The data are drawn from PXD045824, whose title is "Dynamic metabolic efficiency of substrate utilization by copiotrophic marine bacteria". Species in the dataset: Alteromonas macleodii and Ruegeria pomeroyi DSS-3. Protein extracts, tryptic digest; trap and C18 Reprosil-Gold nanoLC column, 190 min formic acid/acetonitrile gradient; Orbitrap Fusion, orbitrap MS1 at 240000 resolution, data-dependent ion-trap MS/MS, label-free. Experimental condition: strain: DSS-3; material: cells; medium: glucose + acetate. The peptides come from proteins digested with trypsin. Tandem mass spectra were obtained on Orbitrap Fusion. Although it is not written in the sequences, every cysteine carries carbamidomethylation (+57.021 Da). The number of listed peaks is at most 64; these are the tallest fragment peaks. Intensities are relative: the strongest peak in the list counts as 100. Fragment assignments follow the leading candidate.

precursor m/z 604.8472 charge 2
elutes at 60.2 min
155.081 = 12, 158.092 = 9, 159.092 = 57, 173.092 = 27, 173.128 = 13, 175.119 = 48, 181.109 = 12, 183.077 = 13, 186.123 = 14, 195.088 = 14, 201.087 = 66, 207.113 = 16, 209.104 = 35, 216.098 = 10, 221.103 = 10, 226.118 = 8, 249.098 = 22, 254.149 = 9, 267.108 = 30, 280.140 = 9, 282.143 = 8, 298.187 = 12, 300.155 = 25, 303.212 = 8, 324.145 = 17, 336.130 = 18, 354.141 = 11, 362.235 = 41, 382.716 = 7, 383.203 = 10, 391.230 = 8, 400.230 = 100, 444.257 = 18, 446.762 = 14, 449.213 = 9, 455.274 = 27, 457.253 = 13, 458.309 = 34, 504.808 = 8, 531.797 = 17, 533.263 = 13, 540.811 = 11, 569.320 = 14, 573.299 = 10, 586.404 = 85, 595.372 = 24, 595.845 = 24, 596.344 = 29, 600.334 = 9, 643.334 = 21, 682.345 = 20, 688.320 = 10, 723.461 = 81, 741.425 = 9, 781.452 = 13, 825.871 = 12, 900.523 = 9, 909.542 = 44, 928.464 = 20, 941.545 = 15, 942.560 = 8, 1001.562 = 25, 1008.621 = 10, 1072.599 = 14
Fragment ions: 159.092 [W immonium]; 173.092 [a2]; 183.077 [b2-H2O]; 195.088 [int. HG]; 201.087 [b2]; 282.143 [b3-H2O]; 300.155 [b3]; 303.212 [y2]; 324.145 [int. WH]; 362.235 [y6^2+]; 446.762 [y7-NH3^2+]; 455.274 [y7^2+]; 504.808 [y8^2+]; 531.797 [b9^2+]; 586.404 [y5]; 595.845 [precursor-H2O^2+]; 596.344 [precursor-H2O^2+ isotope]; 723.461 [y6]; 909.542 [y7]
Sequences that fit:
1. EAVWHGLIRK (prob. 0.99)
Modified residues: none | Calculated monoisotopic mass: 1207.6826 Da | Error: -2.3 ppm | Intensity explained: 44% | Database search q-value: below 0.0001 | Species: Ruegeria pomeroyi | Observed mass: 1207.680 Da